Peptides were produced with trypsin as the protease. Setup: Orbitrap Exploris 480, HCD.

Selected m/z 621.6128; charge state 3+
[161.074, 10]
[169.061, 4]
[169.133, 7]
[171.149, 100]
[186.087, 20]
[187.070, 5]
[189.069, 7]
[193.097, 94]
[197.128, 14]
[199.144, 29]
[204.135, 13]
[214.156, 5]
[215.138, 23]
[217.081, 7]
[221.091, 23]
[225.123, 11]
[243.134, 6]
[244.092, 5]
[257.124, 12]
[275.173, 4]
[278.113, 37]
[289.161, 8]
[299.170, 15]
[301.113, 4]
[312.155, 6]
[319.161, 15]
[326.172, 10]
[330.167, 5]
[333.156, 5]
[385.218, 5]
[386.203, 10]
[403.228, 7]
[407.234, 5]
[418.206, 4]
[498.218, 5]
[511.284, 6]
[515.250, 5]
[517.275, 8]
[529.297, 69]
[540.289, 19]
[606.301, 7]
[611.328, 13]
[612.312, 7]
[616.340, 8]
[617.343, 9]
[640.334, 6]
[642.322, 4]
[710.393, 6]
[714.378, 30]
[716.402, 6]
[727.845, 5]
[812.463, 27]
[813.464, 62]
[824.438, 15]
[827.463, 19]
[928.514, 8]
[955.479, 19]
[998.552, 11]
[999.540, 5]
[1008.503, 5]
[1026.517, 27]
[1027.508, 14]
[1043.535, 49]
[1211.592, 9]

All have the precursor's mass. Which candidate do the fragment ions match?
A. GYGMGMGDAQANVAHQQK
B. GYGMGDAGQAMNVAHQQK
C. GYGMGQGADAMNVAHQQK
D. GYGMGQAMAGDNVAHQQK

Answer: B

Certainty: firm, 99%
Peak identities: a2 (193.097); b2 (221.091); int(GDA) (244.092); int(AGQ) (257.124); y2 (275.173); b3 (278.113); int(GDAG) (301.113); y3-H2O (385.218); y3-NH3 (386.203); y3 (403.228); y4 (540.289); y11++ (606.301); y5 (611.328); y6 (710.393); y14++ (727.845); y7 (824.438); y8 (955.479); y9 (1026.517); y11 (1211.592)
Apparently also in the isolation window: ELGQPVVVENR/2 at m/z 620.34, with b2 (243.134); y2 (289.161); y3 (418.206); y4 (517.275); y5 (616.340); y7 (812.463)